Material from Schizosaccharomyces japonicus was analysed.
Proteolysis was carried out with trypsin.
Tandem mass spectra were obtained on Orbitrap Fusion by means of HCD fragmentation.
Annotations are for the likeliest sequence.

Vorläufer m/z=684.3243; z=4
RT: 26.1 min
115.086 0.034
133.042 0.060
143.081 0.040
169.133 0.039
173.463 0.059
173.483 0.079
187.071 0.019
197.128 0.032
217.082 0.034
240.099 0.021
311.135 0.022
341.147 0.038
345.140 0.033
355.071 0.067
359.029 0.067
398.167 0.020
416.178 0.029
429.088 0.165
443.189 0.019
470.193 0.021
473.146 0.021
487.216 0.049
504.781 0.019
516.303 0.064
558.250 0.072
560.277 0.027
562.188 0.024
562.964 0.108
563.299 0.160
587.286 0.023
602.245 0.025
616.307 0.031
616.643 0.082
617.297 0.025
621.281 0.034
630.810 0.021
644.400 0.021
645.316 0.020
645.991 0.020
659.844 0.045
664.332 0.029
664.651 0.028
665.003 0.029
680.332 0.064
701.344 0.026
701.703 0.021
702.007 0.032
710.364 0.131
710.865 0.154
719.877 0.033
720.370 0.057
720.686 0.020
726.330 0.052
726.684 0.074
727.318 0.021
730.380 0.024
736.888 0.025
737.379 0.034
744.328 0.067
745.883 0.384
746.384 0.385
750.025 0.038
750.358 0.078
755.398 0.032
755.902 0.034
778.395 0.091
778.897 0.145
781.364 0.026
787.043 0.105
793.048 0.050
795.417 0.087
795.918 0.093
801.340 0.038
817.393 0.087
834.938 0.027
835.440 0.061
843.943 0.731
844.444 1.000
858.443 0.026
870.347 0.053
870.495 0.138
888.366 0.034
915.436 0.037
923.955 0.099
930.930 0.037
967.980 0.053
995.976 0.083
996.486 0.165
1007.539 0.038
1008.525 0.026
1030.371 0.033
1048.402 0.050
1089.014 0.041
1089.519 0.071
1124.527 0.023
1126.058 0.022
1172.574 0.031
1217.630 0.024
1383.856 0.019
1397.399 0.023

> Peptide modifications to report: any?
Yes, record carbamidomethylation on C11.

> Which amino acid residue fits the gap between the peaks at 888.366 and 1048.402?
gap=160.036; residue=cysteine (C) with carbamidomethylation; residue mass=160.031

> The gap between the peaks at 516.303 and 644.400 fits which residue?
The interval measures 128.097 and matches lysine (K), residue mass 128.095.

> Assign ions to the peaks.
516.303,y(5)
644.400,y(6) +K
870.495,y(8) +PE
1007.539,y(9) +H
659.844,y(12)²⁺ +SSH
710.364,y(13)²⁺ +T
745.883,y(14)²⁺ +A
795.417,y(15)²⁺ +V
843.943,y(16)²⁺ +P
562.964,y(16)³⁺
923.955,y(17)²⁺ +C[+57.0215]
616.307,y(17)³⁺
645.316,y(18)³⁺ +S
995.976,y(19)²⁺ +G
664.332,y(19)³⁺
1089.014,y(21)²⁺ +GE
1124.527,y(22)²⁺ +A
750.025,y(22)³⁺
143.081,b(2) +AA
487.216,b(5) +SEQ
558.250,b(6) +A
801.340,b(9) +GEG
888.366,b(10) +S
1048.402,b(11) +C[+57.0215]
736.888,y(14)-H2O²⁺
737.379,y(14)-NH3²⁺
834.938,y(16)-H2O²⁺
835.440,y(16)-NH3²⁺
915.436,y(17)-NH3²⁺
341.147,b(4)-H2O
470.193,b(5)-NH3
870.347,b(10)-H2O
1030.371,b(11)-H2O
115.086,a(2)
345.140,internal SEQ
416.178,internal ASEQ
133.042,C(cam) immonium
563.299,y(16)³⁺ M+1
710.865,y(13)²⁺ M+1
746.384,y(14)²⁺ M+1
750.358,y(22)³⁺ M+1
795.918,y(15)²⁺ M+1
844.444,y(16)²⁺ M+1
996.486,y(19)²⁺ M+1
1089.519,y(21)²⁺ M+1

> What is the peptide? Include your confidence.
AASEQAGEGSC[+57.0215]PVATSSHHPEKPTSVL
ID confidence: confident

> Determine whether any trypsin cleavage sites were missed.
Missed sites: 0.

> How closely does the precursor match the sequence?
Error +0.6 ppm vs. calculated m/z 684.3239.

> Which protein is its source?
Reticulon-like protein (rtn1, B6JZ25), residues 79 to 105.

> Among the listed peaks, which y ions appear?
y5, y6, y8, y9, y12, y13, y14, y15, y16, y17, y18, y19, y21 and y22.